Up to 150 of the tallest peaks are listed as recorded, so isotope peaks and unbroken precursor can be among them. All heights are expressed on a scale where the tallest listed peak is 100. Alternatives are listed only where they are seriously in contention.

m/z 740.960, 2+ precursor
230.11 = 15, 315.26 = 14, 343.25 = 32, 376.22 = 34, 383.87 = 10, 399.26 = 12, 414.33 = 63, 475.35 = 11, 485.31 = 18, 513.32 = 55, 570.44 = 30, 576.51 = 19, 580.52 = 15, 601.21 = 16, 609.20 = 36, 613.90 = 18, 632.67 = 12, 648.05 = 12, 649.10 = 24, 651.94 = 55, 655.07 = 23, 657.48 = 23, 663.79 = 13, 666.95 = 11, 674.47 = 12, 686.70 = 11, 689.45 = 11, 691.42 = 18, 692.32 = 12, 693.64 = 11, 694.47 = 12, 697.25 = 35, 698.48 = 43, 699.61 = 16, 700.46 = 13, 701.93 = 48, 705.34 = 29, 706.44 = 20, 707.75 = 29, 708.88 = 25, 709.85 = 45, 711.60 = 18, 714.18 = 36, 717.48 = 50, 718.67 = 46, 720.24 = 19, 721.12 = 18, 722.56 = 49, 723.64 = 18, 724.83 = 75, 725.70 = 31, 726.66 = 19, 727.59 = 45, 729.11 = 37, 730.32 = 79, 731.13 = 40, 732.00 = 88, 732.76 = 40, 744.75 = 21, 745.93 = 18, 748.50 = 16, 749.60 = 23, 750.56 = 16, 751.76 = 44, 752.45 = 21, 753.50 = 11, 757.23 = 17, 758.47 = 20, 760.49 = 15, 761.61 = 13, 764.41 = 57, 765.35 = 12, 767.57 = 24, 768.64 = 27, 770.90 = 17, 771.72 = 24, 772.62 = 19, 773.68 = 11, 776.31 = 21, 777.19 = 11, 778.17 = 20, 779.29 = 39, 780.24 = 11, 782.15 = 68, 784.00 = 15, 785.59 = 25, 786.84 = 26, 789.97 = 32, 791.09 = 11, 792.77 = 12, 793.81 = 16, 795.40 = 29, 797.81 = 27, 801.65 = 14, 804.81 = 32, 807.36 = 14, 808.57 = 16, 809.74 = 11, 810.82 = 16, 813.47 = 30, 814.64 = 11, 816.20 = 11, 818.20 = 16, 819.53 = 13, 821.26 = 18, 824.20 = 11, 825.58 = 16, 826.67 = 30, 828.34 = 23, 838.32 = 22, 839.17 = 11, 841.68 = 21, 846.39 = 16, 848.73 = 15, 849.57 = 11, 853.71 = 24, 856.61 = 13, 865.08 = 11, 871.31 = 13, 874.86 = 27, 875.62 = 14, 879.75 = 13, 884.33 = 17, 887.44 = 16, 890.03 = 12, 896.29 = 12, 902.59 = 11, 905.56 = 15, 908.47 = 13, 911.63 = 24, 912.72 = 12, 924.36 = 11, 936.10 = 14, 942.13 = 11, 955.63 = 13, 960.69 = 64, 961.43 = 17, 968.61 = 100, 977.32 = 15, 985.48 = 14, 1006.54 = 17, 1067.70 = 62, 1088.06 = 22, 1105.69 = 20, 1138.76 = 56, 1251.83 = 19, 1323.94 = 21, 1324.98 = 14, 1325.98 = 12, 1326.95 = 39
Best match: [+229.1629]-LAVGFSTTVK[+229.1629]
Confidence: very high, 99%
Elemental formula: C63[13C]8H119N13[15N]2O18
Share of listed intensity explained: 21%
Bonds covered: 8 of 9
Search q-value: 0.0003
From protein: Neurexin-3 (NRXN3, Q9Y4C0)
Protein positions: 1118-1127
Annotation: 376.22: y1, 475.35: y2, 576.51: y3, 764.41: y5, 911.63: y6, 968.61: y7, 1067.70: y8, 1138.76: y9, 343.25: b1, 414.33: b2, 513.32: b3, 570.44: b4, 717.48: b5, 905.56: b7, 1006.54: b8, 1105.69: b9, 315.26: a1, 732.00: prec-H2O²⁺, 765.35: y5+i, 912.72: y6+i

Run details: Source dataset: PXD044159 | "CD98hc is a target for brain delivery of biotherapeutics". Source organism: Homo sapiens. Digestion protease: trypsin. MS/MS on Orbitrap Fusion, fragmentation by CID. Fragments were measured at unit resolution, so match them within 0.5 m/z.